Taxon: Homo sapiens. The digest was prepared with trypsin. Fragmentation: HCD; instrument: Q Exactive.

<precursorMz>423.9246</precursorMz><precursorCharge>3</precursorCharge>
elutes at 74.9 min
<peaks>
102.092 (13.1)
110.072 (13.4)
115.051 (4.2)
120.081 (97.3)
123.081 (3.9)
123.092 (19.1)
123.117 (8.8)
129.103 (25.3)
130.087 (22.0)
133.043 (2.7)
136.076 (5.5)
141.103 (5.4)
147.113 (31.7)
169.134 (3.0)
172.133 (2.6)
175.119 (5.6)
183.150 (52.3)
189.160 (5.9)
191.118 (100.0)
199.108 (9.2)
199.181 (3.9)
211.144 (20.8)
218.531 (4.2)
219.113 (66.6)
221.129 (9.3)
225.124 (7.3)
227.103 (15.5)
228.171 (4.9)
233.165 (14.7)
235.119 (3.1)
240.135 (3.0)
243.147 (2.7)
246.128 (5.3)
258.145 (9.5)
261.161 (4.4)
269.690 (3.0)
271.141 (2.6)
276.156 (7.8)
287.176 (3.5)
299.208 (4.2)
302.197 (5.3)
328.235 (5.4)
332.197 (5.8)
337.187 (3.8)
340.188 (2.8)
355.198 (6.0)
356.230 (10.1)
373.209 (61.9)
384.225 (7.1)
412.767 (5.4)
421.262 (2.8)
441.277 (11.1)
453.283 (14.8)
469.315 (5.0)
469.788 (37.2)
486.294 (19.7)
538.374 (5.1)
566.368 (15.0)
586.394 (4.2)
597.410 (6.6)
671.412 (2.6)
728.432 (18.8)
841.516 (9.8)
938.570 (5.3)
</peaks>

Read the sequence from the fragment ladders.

The neutral mass of the precursor (m/z 423.9246, 3+) is 1268.752 Da.

The y ions, taken from the C-terminus, build up from water plus a proton (19.018):
y1 147.113: +128.095 = K
y2 276.156: +129.043 = E
y3 373.209: +97.053 = P
y4 486.294: +113.085 = L/I
y(n) 728.432: +242.138 = perhaps E + L/I, or K + N (order unknown)
y(n) 841.516: +113.084 = L/I
y(n) 938.570: +97.054 = P
From the last y ion up to MH+: 331.19 = an unassigned stretch

b series read N-terminus first; origin at a proton (1.007):
b2 219.113: +218.106 = perhaps A + F (order unknown)
b3 332.197: +113.084 = L/I

Putting the steps together: {218.106}LPL{242.138}LPEK. This is not a full sequence. Mass does not tell L from I, so L stands for either.

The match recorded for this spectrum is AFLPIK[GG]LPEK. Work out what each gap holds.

218.106 Da is AF, whose residues add up to 218.106.
242.138 Da is K[GG], whose residues add up to 242.138.
Total: 1268.749 Da calculated, 1268.752 Da from the precursor.

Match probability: 99%
What each peak is: F immonium 120.081, y1-18 129.103, y1-17 130.087, y1 147.113, int. LP-28 183.150, a2 191.118, int. PE-28 199.108, int. LP 211.144, b2 219.113, int. PE 227.103, int. FL-28 233.165, y2-18 258.145, int. FL 261.161, y2 276.156, int. IK[GG]-28 328.235, b3 332.197, int. LPE 340.188, y3-18 355.198, int. IK[GG] 356.230, y3 373.209, b6-17(2+) 384.225, y6(2+) 421.262, int. PIK[GG] 453.283, int. IK[GG]L 469.315, y7(2+) 469.788, y4 486.294, int. LPIK[GG] 566.368, y5 728.432, y6 841.516, y7 938.570